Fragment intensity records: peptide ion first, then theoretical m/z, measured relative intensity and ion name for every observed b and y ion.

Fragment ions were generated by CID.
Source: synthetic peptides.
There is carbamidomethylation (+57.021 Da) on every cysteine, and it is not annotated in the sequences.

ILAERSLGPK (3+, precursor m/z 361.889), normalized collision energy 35
227.175 12 b2, 393.727 2 y7++, 429.246 100 y8++, 485.788 45 y9++

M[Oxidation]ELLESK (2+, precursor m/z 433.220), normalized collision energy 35
147.113 21 y1, 234.145 73 y2, 277.085 39 b2, 363.187 21 y3, 390.169 39 b3, 476.271 76 y4
503.253 12 b4, 589.356 100 y5, 632.296 39 b5, 718.398 52 y6, 719.328 33 b6

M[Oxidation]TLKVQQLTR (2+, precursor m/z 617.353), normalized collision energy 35
249.090 27 b2, 276.167 12 y2, 362.174 18 b3, 389.251 9 y3, 436.769 12 y7++, 479.773 6 b8++
490.269 6 b4, 493.311 30 y8++, 517.309 21 y4, 530.297 3 b9++, 543.835 9 y9++, 589.338 36 b5
645.368 79 y5, 717.396 6 b6, 744.436 100 y6, 845.455 3 b7, 872.531 64 y7, 958.539 6 b8
985.615 18 y8, 1059.587 6 b9, 1086.663 6 y9

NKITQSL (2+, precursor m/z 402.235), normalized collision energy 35
132.102 13 y1, 219.134 45 y2, 243.145 53 b2, 293.171 1 b5++, 336.687 32 b6++, 345.213 6 y6++
347.193 24 y3, 356.229 24 b3, 448.240 25 y4, 457.277 29 b4, 561.324 100 y5, 585.336 59 b5
672.367 44 b6, 689.419 2 y6

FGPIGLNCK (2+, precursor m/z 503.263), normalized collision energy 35
205.097 2 b2, 302.150 3 b3, 307.143 2 y2, 401.218 100 y7++, 415.234 7 b4, 421.186 9 y3
472.255 4 b5, 534.270 8 y4, 585.340 5 b6, 591.292 42 y5, 704.376 5 y6, 801.429 8 y7
858.450 5 y8, 859.413 3 b8

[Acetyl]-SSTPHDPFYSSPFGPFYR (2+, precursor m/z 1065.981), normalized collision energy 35
537.730 1 b9++, 552.241 6 b5, 582.303 3 y4, 639.325 7 y5, 667.268 29 b6, 732.851 1 y12++
786.393 1 y6, 790.364 1 y13++, 858.894 8 y14++, 883.446 26 y7, 907.420 67 y15++, 911.389 6 b8
957.944 3 y16++, 970.478 15 y8, 1001.460 5 y17++, 1057.510 11 y9, 1074.453 3 b9, 1161.485 3 b10
1220.573 13 y10, 1248.517 4 b11, 1367.642 4 y11, 1464.695 100 y12, 1492.638 3 b13, 1549.659 2 b14
1579.722 21 y13, 1716.781 3 y14, 1813.833 5 y15, 1956.844 2 b17

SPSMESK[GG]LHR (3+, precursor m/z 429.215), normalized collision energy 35
156.593 11 y2++, 175.119 6 y1, 185.092 20 b2, 213.135 1 y3++, 272.124 1 b3, 312.178 9 y2
334.204 2 y4++, 377.720 9 y5++, 403.165 2 b4, 442.241 12 y6++, 507.761 30 y7++, 532.207 2 b5
551.277 100 y8++, 556.264 7 b9++, 599.803 16 y9++, 754.432 2 y5, 883.474 1 y6